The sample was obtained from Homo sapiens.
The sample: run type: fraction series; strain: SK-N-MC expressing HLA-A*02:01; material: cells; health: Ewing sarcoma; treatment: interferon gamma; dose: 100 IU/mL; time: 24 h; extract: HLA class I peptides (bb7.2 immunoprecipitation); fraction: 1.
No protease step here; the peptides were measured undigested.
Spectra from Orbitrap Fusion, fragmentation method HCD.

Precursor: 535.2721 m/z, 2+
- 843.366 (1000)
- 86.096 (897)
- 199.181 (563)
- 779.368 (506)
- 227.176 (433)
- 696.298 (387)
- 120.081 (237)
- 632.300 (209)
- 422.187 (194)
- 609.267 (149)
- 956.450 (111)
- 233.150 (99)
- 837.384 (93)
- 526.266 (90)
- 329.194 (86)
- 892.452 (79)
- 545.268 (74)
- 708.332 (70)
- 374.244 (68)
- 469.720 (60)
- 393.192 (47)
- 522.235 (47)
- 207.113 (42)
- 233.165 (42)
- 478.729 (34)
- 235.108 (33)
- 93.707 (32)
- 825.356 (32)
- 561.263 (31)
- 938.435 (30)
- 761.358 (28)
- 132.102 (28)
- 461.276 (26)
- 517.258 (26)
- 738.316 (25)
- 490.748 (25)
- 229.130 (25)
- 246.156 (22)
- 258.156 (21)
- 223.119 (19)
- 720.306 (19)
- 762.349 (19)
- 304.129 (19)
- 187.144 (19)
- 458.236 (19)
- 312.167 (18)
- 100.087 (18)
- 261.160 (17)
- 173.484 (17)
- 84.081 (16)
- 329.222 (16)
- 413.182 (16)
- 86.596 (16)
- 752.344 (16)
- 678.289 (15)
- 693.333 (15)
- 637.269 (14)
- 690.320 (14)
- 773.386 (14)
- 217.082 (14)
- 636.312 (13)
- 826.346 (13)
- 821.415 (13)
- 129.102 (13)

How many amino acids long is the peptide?
Length: 9 residues.

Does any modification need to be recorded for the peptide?
Yes. What should be reported: oxidation on M7.

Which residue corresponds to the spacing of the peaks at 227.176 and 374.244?
They sit 147.068 apart, and that matches phenylalanine (F) (residue mass 147.068).

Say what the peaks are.
86.096 imm L/I, 120.081 imm F, 199.181 a(2), 207.113 internal-FS-CO, 217.082 internal-SE, 227.176 b(2), 229.130 y(2)-NH3, 233.165 internal-LF-CO, 235.108 internal-FS, 246.156 y(2), 261.160 internal-LF, 329.194 y(3)-CH4SO, 374.244 b(3), 393.192 y(3), 413.182 y(7)-H2O²⁺, 422.187 y(7)²⁺, 458.236 y(4)-CH4SO, 461.276 b(4), 469.720 y(8)-H2O²⁺, 478.729 y(8)²⁺, 490.748 b(8)²⁺, 522.235 y(4), 526.266 precursor-H2O²⁺, 545.268 y(5)-CH4SO, 609.267 y(5), 632.300 y(6)-CH4SO, 678.289 y(6)-H2O, 696.298 y(6), 779.368 y(7)-CH4SO, 825.356 y(7)-H2O, 826.346 y(7)-NH3, 843.366 y(7), 892.452 y(8)-CH4SO, 938.435 y(8)-H2O, 956.450 y(8)

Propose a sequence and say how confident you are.
ILFSSEM[+15.9949]RA, probability 99%

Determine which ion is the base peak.
m/z 843.366: y(7), the last 7 residues (FSSEMRA), charge 1+.

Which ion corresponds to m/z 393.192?
The peak at m/z 393.192 is the ion y(3), which here means the last 3 residues (MRA), charge 1+.

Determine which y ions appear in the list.
y2, y3, y4, y5, y6, y7 and y8.

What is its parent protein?
Protein polybromo-1 (PBRM1, Q86U86), residues 1387 to 1395.